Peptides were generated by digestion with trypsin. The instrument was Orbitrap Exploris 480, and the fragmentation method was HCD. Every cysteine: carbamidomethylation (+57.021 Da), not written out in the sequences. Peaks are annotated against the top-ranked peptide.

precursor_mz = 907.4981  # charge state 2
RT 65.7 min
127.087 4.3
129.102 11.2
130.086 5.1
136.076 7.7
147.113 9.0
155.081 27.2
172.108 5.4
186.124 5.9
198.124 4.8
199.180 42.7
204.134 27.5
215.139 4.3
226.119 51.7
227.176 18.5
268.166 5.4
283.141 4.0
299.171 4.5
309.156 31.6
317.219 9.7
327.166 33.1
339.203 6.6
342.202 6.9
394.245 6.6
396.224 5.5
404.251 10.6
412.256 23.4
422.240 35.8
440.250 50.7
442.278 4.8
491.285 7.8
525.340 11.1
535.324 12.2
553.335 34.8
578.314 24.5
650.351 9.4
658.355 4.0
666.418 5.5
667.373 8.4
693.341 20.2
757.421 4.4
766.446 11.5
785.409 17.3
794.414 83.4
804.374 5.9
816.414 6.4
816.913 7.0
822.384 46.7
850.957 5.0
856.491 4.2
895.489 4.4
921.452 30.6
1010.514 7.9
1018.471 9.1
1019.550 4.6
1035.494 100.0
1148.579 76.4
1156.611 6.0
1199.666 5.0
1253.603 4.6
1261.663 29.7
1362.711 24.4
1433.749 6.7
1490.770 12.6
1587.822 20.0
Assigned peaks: y1 (147.11) | y2 (204.13) | y3 (317.22) | y4 (404.25) | y5 (491.29) | y6 (578.31) | y7 (693.34) | y8 (822.38) | y9 (921.45) | y10 (1035.49) | y11 (1148.58) | y12 (1261.66) | y13 (1362.71) | y14 (1433.75) | y15 (1490.77) | y16 (1587.82) | y16^2 (794.41) | y17^2 (850.96) | b2 (227.18) | b6 (553.34) | b7 (666.42) | y1-H2O (129.10) | y1-NH3 (130.09) | y2-H2O (186.12) | y8-H2O (804.37) | y10-NH3 (1018.47) | y16-H2O^2 (785.41) | b6-H2O (535.32) | a2 (199.18) | a6 (525.34) | int PG-CO (127.09) | int PG (155.08) | int TL (215.14) | int PGA (226.12) | int LPG (268.17) | int PGAT (327.17) | int LPGA (339.20) | int PGATL (440.25)
Call: ILPGATLINVEDSSSLGK - confident, 99%
Modifications: none | Chemical formula: C79H136N20O28 | Calculated monoisotopic mass: 1812.9833 Da | Share of listed intensity explained: 80% | Stretches of unproven order: none